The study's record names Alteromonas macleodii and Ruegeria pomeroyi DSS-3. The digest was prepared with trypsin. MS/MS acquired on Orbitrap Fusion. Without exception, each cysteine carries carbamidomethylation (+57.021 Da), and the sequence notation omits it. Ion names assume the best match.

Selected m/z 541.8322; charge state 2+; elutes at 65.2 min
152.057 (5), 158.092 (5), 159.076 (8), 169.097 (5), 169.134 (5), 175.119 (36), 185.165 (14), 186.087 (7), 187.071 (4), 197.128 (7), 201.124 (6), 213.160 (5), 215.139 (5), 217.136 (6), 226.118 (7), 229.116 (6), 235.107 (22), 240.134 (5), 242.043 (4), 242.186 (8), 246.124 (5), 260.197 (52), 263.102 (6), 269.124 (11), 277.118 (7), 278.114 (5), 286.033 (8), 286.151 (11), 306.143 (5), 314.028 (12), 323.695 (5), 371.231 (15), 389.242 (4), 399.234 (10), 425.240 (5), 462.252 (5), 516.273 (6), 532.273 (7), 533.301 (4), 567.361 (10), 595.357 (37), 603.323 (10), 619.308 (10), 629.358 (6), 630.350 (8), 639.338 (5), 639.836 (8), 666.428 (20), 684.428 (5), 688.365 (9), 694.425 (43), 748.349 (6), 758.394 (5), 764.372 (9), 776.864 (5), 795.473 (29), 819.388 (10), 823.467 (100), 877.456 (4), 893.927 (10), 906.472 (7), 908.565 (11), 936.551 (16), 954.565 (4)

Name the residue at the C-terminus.
Lysine, i.e. K.

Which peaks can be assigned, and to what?
260.197 → y(2) +LK
389.242 → y(3) +E
684.428 → y(6) +PVV
286.151 → b(2) +ER
399.234 → b(3) +I
595.357 → b(5) +PV
694.425 → b(6) +V
823.467 → b(7) +E
936.551 → b(8) +L
242.186 → y(2)-H2O
371.231 → y(3)-H2O
269.124 → b(2)-NH3
240.134 → b(4)-NH3++
567.361 → a(5)
666.428 → a(6)
795.473 → a(7)
169.134 → internal-PV-CO
197.128 → internal-PV
201.124 → internal-VE-CO
229.116 → internal-VE
425.240 → internal-PVVE

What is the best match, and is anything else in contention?
ERIPVVELK (confidence 0.99)
Looks chimeric with: DFAESELDR [z=2] - y(1) 175.119, b(2) 263.102, y(4) 532.273, y(5) 619.308, y(6) 748.349, y(7) 819.388